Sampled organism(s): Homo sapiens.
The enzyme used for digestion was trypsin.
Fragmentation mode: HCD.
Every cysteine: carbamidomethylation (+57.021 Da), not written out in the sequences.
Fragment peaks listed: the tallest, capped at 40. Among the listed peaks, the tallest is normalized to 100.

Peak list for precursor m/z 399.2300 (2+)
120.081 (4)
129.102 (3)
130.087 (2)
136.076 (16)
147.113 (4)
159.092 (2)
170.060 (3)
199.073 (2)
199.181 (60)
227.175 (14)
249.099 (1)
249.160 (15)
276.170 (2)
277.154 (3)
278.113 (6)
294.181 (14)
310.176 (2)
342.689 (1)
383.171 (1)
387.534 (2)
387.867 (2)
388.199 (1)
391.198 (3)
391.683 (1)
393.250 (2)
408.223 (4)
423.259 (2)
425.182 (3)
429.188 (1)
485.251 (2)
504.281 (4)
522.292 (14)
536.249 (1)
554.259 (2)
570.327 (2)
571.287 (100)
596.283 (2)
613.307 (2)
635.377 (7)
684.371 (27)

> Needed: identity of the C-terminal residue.
Lysine, written K.

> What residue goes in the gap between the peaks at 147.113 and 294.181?
The distance between the peaks is 147.068, which fits the residue mass of phenylalanine (F), 147.068.

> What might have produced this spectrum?
LIYNFK 99%

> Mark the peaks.
- 571.29: y4
- 199.18: a2
- 684.37: y5
- 136.08: Imm-Y
- 294.18: y2
- 227.18: b2
- 278.11: internal-YN
- 408.22: y3
- 147.11: y1
- 120.08: Imm-F
- 504.28: b4
- 129.10: y1-H2O
- 391.20: y3-NH3
- 277.15: y2-NH3
- 425.18: internal-YNF
- 276.17: y2-H2O
- 554.26: y4-NH3
- 130.09: y1-NH3
- 342.69: y5(2+)

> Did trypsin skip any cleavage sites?
Missed sites: 0.

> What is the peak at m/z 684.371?
For m/z 684.371, the assignment is y5: the last 5 residues (IYNFK), charge 1+.

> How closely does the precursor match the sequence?
Referenced to the computed m/z of 399.2314, the error is -3.6 ppm.